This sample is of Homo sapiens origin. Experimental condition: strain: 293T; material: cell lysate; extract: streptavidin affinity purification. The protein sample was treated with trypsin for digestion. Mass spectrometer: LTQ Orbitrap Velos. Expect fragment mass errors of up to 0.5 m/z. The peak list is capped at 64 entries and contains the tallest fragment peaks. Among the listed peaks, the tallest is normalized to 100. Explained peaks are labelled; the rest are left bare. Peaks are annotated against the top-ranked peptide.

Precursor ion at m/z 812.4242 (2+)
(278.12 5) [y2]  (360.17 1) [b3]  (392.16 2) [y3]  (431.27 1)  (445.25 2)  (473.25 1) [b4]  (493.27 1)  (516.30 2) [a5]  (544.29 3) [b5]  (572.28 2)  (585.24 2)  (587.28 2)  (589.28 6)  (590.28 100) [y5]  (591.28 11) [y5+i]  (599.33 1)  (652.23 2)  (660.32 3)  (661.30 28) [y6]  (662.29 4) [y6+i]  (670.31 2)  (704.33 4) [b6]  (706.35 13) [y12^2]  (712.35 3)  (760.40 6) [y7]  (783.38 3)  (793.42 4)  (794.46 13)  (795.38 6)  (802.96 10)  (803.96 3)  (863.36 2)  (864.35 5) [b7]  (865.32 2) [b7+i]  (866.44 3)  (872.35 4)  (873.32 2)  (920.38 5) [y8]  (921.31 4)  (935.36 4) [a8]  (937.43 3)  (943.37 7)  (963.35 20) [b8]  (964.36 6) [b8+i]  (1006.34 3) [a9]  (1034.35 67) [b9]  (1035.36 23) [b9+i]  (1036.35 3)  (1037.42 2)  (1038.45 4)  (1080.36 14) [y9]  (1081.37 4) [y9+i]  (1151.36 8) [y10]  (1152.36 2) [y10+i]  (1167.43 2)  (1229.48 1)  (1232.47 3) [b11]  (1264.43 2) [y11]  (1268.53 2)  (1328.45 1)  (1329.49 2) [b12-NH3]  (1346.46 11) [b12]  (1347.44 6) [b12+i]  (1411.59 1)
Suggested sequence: LVFLAC(cam)C(cam)VAPTNPR(+6)
Posterior probability: 99%
Modified residues: carbamidomethylation on C6, carbamidomethylation on C7 and a heavy SILAC label on R14 | Explained intensity: 78% | Protein: DNA replication licensing factor MCM6 (MCM6, Q14566) | Residues: 296-309 | Observed mass: 1622.834 Da | Residues whose order the peaks leave open: L1-V2, P10-T11, P13-R14